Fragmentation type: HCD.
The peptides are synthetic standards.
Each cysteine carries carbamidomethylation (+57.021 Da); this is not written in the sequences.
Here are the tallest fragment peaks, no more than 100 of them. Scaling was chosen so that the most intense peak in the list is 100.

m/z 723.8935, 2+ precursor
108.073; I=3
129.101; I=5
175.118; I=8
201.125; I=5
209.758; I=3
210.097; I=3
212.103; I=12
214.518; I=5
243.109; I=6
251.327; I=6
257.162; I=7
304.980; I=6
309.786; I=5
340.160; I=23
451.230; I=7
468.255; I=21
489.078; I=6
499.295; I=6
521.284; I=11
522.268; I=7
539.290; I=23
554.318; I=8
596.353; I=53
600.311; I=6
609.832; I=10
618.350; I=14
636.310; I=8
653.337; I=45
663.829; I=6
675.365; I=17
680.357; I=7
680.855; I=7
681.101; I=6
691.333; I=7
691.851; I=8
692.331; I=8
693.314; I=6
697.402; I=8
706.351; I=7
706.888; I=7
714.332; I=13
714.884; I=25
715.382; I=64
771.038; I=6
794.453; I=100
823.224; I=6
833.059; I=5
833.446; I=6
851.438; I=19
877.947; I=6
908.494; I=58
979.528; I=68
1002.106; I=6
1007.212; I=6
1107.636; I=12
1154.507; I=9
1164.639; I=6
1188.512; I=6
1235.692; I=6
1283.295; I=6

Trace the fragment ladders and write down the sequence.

From precursor m/z 723.8935 and charge 2+, the neutral mass comes to 1445.772 Da.

We read the y series from the C-terminus, starting from water plus a proton (19.018):
y1 175.118: +156.100 = R
y(n) 499.295: +324.177 = a stretch of undetermined residues
y(n) 596.353: +97.058 = P
y(n) 697.402: +101.049 = T
y(n) 794.453: +97.051 = P
y(n) 908.494: +114.041 = N
y(n) 979.528: +71.034 = A
y(n) 1107.636: +128.108 = K
y(n) 1235.692: +128.056 = Q
Spacing between the final y ion and MH+: 211.09 = a gap consistent with N + P

The b ladder begins at 1.007 (a proton) and is read from the N-terminus:
b2 212.103: +211.096 = a gap consistent with N + P
b3 340.160: +128.057 = Q
b4 468.255: +128.095 = K
b5 539.290: +71.035 = A
b6 653.337: +114.047 = N
b8 851.438: +198.101 = a gap consistent with P + T

Partial sequence: <gap 211.096>QKANPTP<gap 324.177>R.

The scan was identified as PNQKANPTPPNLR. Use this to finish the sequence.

211.096: PN, 211.096 by calculation
324.177: PNL, 324.180 by calculation
The whole peptide comes to 1445.774 Da, against 1445.772 measured.

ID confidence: 0.99
Fragment annotation: 175.118 is y1, 499.295 is y4, 596.353 is y5, 697.402 is y6, 794.453 is y7, 908.494 is y8, 979.528 is y9, 1107.636 is y10, 554.318 is y10(2+), 1235.692 is y11, 618.350 is y11(2+), 675.365 is y12(2+), 212.103 is b2, 340.160 is b3, 468.255 is b4, 539.290 is b5, 653.337 is b6, 851.438 is b8, 609.832 is y11-17(2+), 451.230 is b4-17, 521.284 is b5-18, 522.268 is b5-17, 636.310 is b6-17, 714.884 is precursor-18(2+), 715.382 is precursor-17(2+), 243.109 is internal NQ, 257.162 is internal QK